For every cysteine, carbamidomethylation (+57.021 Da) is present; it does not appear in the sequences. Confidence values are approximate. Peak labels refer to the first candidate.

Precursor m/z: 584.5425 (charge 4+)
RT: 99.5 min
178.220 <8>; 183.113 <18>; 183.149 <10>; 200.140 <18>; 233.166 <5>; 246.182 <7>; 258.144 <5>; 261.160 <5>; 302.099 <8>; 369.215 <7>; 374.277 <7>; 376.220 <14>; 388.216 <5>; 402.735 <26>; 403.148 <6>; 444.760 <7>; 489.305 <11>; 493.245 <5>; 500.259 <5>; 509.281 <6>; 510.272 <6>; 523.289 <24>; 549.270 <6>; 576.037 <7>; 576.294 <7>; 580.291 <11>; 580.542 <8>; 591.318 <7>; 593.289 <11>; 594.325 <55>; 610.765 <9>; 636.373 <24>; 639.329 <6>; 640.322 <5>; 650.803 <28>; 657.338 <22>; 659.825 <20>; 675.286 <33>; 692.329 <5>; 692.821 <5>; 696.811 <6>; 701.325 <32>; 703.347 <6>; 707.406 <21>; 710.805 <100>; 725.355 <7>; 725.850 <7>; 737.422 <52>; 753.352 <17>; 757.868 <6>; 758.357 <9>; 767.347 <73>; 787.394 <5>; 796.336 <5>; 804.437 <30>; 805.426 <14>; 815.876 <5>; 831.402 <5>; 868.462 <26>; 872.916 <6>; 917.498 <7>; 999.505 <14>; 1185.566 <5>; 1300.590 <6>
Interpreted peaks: 246.182 (y2 +VK), 374.277 (y3 +K), 489.305 (y4 +D), 636.373 (y5 +F), 737.422 (y6 +T), 369.215 (y6^2), 868.462 (y7 +M), 999.505 (y8 +M), 500.259 (y8^2), 1185.566 (y10 +GE), 593.289 (y10^2), 1300.590 (y11 +N(+0.98)), 650.803 (y11^2), 701.325 (y12^2 +T), 757.868 (y13^2 +L), 831.402 (y14^2 +F), 703.347 (y18^3), 509.281 (b5-H2O), 510.272 (b5-NH3), 657.338 (b6-NH3), 917.498 (b8-NH3), 659.825 (b12-H2O^2), 725.355 (b13-H2O^2), 200.140 (a2), 580.291 (p-NH3^4), 302.099 (int. N(+0.98)GE), 403.148 (int. TN(+0.98)GE), 580.542 (p-NH3^4 13C)
Interpretation: QVGNKFFLTN(+0.98)GEMMTFDKVK
Match confidence: very high
Molecular formula: C105H163N25O31S2
Calculated mass: 2334.1388 Da
Measured neutral mass: 2334.141 Da
Order taken from the database: Q1-V2, G3-F6, G11-E12, V19-K20

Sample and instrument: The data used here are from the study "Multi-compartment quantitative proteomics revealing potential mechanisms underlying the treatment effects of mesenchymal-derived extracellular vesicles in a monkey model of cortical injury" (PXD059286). The sample analysed here came from Macaca mulatta. Digestion: trypsin. How were the spectra acquired? On Orbitrap Fusion Lumos, using HCD.